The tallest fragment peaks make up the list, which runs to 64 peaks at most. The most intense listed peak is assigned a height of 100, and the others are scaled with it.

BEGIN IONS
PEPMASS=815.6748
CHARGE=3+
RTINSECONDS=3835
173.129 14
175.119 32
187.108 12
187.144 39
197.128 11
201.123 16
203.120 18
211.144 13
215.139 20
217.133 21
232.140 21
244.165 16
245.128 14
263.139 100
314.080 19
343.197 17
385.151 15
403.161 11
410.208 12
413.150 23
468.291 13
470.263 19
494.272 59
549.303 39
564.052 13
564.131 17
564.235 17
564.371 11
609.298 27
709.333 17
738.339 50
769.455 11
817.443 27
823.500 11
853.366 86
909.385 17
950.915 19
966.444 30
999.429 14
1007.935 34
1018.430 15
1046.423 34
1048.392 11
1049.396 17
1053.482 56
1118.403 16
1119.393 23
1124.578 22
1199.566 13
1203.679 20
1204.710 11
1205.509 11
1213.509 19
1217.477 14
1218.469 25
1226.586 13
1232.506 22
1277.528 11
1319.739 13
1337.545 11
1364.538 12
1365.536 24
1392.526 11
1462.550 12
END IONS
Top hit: C(+39.99)TSVNSEREWC(+57.02)SLDEDYVGR [70%]
Peak labels: 173.129 -> int SL-CO; 175.119 -> y1; 187.108 -> int SV; 201.123 -> int SL; 232.140 -> y2; 263.139 -> int YV; 314.080 -> b3-H2O; 413.150 -> b4-H2O; 494.272 -> y4; 609.298 -> y5; 738.339 -> y6; 853.366 -> y7; 950.915 -> y15++; 966.444 -> y8; 999.429 -> y16-NH3++; 1007.935 -> y16++; 1018.430 -> a9; 1046.423 -> b9; 1049.396 -> b17-NH3++; 1053.482 -> y9; 1213.509 -> y10; 1232.506 -> b10; 1364.538 -> a11; 1392.526 -> b11; 1462.550 -> b12-NH3

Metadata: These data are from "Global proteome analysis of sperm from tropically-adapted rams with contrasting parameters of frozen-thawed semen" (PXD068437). Species sampled: Ovis aries. Washed sperm lysed in urea buffer, acetone-precipitated, reduced with DTT, alkylated with iodoacetamide, trypsin digested, C18 desalted; nano-UHPLC C18 with 170 min gradient, Q Exactive Plus, positive-mode DDA top-20 HCD, technical duplicates. Sample details: strain: hair sheep. The peptides come from proteins digested with trypsin. The experiment used Q Exactive Plus as its mass spectrometer.